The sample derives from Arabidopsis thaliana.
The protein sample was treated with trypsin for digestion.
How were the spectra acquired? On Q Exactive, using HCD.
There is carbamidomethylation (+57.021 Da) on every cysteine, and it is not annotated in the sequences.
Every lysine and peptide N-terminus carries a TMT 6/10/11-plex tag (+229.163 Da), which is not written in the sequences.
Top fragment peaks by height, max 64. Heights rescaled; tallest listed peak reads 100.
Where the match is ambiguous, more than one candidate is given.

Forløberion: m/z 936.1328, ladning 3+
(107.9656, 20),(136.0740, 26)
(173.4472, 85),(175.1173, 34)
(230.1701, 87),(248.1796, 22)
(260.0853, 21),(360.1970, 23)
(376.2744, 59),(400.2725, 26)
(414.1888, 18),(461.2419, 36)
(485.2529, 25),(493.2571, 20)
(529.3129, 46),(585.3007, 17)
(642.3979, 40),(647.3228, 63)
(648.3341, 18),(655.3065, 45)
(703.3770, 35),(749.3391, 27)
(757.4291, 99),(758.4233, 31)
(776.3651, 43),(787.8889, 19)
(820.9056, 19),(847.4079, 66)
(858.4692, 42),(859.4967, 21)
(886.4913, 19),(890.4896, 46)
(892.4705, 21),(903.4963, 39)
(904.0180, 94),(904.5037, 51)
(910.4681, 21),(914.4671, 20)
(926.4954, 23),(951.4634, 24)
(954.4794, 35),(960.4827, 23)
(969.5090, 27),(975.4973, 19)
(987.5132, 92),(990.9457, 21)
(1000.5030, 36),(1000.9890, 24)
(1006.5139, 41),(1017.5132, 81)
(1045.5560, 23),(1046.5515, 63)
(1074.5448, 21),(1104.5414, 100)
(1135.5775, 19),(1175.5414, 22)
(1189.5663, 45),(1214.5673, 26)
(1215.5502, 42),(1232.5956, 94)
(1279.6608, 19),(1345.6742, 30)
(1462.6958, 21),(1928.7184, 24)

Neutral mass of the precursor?
It comes to 2805.377 Da, via (m/z − 1.00728) × 3.

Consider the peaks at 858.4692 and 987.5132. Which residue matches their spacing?
The gap amounts to 129.0440; the matching residue is glutamate (E) at residue mass 129.0426.

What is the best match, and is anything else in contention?
AVELDTESDGSQIQSGLAEWTGQR, probability 90%

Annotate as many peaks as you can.
175.12 = y1 | 230.17 = whole tag | 260.09 = int. SDG | 360.20 = y3 | 400.27 = b2 | 461.24 = y4 | 529.31 = b3 | 642.40 = b4 | 647.32 = y5 | 757.43 = b5 | 776.37 = y6 | 847.41 = y7 | 858.47 = b6 | 960.48 = y8 | 969.51 = b7-H2O | 987.51 = b7 | 1017.51 = y9 | 1046.55 = a8 | 1074.54 = b8 | 1104.54 = y10 | 1189.57 = b9 | 1214.57 = y11-H2O | 1215.55 = y11-NH3 | 1232.60 = y11 | 1345.67 = y12

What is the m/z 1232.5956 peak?
The m/z 1232.5956 peak is y11, meaning the last 11 residues (QSGLAEWTGQR), charge 1+.

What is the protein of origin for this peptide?
Glutaredoxin-C2 (GRXC2, Q9FNE2), residues 42 to 65.

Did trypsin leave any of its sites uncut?
The peptide contains none.

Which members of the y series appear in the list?
y1, y3, y4, y5, y6, y7, y8, y9, y10, y11 and y12.